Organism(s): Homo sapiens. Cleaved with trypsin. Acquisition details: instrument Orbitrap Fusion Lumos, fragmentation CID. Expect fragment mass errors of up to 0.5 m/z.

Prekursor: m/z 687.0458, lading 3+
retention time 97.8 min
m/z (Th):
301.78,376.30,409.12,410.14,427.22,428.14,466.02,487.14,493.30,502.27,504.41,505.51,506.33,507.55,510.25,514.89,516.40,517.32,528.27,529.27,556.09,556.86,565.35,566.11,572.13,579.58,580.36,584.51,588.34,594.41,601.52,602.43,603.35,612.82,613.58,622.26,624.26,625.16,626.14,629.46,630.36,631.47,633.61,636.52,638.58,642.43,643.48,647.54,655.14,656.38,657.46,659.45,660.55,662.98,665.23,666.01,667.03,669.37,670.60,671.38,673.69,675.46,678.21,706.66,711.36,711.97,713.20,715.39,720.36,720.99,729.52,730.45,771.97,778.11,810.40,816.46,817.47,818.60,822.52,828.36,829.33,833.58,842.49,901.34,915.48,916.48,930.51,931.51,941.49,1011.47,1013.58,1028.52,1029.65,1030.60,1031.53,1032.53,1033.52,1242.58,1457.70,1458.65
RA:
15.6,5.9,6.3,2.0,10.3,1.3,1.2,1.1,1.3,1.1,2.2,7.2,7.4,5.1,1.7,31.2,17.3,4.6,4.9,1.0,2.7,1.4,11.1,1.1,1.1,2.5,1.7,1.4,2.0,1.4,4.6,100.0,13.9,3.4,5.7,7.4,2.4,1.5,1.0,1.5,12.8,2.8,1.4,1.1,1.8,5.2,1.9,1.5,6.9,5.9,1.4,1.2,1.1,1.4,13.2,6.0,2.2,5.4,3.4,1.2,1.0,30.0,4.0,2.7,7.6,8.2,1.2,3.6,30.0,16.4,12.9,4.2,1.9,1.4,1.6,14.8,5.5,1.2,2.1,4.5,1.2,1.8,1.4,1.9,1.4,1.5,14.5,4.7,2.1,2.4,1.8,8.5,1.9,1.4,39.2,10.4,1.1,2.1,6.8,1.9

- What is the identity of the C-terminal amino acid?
  K = lysine.

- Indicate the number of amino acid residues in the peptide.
  14 amino acid residues.

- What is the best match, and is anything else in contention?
    [TMT6plex]-SSILWNTPNSQPEK[TMT6plex] [0.99]

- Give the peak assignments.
  301.78 [y3 2+], 376.30 [y1], 514.89 [y7 2+], 516.40 [b7 2+], 517.32 [b3], 565.35 [y8 2+], 602.43 [y3], 603.35 [y3 isotope], 612.82 [b9-H2O 2+], 622.26 [y9 2+], 630.36 [b4], 631.47 [b4 isotope], 665.23 [b10 2+], 715.39 [y10 2+], 720.36 [b11-H2O 2+], 729.52 [b11 2+], 816.46 [b5], 828.36 [y12 2+], 930.51 [b6], 1011.47 [y7-NH3], 1028.52 [y7], 1029.65 [y7 isotope], 1031.53 [b7], 1032.53 [b7 isotope], 1242.58 [b9], 1457.70 [b11], 1458.65 [b11 isotope]